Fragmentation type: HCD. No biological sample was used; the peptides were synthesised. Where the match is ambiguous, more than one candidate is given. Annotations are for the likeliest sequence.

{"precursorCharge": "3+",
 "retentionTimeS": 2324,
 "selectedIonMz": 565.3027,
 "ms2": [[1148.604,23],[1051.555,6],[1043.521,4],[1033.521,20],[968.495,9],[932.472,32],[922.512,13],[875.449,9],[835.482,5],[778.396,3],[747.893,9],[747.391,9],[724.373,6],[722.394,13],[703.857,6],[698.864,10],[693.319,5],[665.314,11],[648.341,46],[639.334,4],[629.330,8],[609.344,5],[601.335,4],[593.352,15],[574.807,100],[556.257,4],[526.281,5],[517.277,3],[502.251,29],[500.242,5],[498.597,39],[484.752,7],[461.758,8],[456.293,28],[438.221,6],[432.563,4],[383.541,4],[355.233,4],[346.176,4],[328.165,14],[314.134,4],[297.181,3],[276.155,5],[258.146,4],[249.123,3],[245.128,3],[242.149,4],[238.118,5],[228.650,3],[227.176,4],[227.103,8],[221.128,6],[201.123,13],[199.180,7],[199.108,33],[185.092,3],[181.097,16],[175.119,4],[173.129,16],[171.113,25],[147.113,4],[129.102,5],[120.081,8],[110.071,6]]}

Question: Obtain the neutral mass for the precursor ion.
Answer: By the relation M = (m/z − 1.00728) × 3, M is 1692.886 Da.

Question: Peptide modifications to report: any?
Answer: Negative.

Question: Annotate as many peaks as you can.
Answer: [(175.119, "y1 +R"), (456.293, "y4 +PLA"), (228.650, "y4²⁺"), (593.352, "y5 +H"), (297.181, "y5²⁺"), (722.394, "y6 +E"), (835.482, "y7 +I"), (922.512, "y8 +S"), (461.758, "y8²⁺"), (1051.555, "y9 +E"), (526.281, "y9²⁺"), (1148.604, "y10 +P"), (574.807, "y10²⁺"), (648.341, "y11²⁺ +F"), (698.864, "y12²⁺ +T"), (747.391, "y13²⁺ +P"), (498.597, "y13³⁺"), (201.123, "b2 +LS"), (517.277, "y9-H2O²⁺"), (639.334, "y11-H2O²⁺"), (173.129, "a2"), (171.113, "internal-PT-CO"), (181.097, "internal-PT-H2O"), (185.092, "internal-SP"), (199.108, "internal-PT"), (221.128, "internal-TF-CO"), (227.103, "internal-PE"), (245.128, "internal-FP"), (249.123, "internal-TF"), (314.134, "internal-PES"), (328.165, "internal-PTF-H2O"), (346.176, "internal-PTF"), (556.257, "internal-PESIE"), (693.319, "internal-PESIEH"), (110.071, "H immonium"), (120.081, "F immonium"), (747.893, "y13²⁺ iso1")]

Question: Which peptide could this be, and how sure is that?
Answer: LSPTFPESIEHPLAR (confidence 99%)
Likely co-fragmented peptide: ILQLAGQPFDHSPIR, 3+, precursor 564.65. Ions: b2 227.176, b3 355.233, y5 609.344, y6 724.373, y8 968.495